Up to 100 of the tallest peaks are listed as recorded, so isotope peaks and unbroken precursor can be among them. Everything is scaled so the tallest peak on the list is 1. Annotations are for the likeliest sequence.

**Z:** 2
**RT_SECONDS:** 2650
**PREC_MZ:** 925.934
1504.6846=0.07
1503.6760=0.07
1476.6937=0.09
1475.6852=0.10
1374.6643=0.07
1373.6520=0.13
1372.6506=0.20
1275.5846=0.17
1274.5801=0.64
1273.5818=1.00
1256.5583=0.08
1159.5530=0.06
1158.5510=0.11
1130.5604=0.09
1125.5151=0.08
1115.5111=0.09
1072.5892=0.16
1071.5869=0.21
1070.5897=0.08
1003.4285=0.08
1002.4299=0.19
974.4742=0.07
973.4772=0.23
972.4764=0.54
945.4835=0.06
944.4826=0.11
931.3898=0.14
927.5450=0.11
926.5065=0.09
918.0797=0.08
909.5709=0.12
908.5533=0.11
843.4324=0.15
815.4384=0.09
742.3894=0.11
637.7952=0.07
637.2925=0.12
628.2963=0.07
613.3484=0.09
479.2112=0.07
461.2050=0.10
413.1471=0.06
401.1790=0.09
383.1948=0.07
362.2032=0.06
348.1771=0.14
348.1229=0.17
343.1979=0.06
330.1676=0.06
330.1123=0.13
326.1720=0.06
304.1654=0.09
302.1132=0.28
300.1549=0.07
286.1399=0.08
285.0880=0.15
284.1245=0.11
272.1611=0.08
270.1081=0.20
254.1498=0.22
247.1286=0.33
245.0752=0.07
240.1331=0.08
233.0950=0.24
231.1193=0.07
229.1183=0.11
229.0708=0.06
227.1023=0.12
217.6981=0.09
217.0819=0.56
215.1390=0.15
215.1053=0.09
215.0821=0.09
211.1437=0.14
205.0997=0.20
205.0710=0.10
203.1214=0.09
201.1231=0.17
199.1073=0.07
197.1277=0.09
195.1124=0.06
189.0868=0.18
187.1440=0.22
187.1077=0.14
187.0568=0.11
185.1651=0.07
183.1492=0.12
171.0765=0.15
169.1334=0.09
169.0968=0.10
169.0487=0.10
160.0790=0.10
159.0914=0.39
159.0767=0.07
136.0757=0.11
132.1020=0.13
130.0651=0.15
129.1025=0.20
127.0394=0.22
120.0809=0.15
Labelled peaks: y1 +L at 132.1020 | y2 +D at 247.1286 | y3 +T at 348.1771 | b2 +GT at 159.0767 | b3 +L at 272.1611 | b4 +A at 343.1979 | b6 +NR at 613.3484 | b7 +E at 742.3894 | b8 +T at 843.4324 | b9 +E at 972.4764 | b10 +W at 1158.5510 | b11 +D at 1273.5818 | b11 2+ at 637.2925 | b12 +V at 1372.6506 | y2-H2O at 229.1183 | y3-H2O at 330.1676 | y4-H2O at 461.2050 | b3-H2O at 254.1498 | b11-NH3 at 1256.5583 | a8 at 815.4384 | a9 at 944.4826 | a10 at 1130.5604 | internal MTD-H2O at 330.1123 | internal MTD at 348.1229 | internal WDV at 401.1790 | W immonium at 159.0914 | b11 2+ M+1 at 637.7952 | a9 M+1 at 945.4835 | b9 M+1 at 973.4772 | b9 M+2 at 974.4742 | b10 M+1 at 1159.5530 | b11 M+1 at 1274.5801 | b11 M+2 at 1275.5846 | b12 M+1 at 1373.6520 | b12 M+2 at 1374.6643
Assignment: GTLANRETEWDVMTDL
Chance of being right: 0.99
Alternatives: none close
Molecular formula: C78H123N21O29S | Monoisotopic mass: 1849.8516 Da | Matched intensity: 44% | Bond coverage: 13 of 15 | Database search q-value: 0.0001 | Termini: one end was not made by the enzyme | Stretches of unproven order: G1-T2, N5-R6

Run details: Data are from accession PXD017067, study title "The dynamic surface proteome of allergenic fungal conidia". Experimental condition: organism: Alternaria alternata; material: resting conidia. Digestion was done with trypsin. The instrument in this experiment was Q Exactive.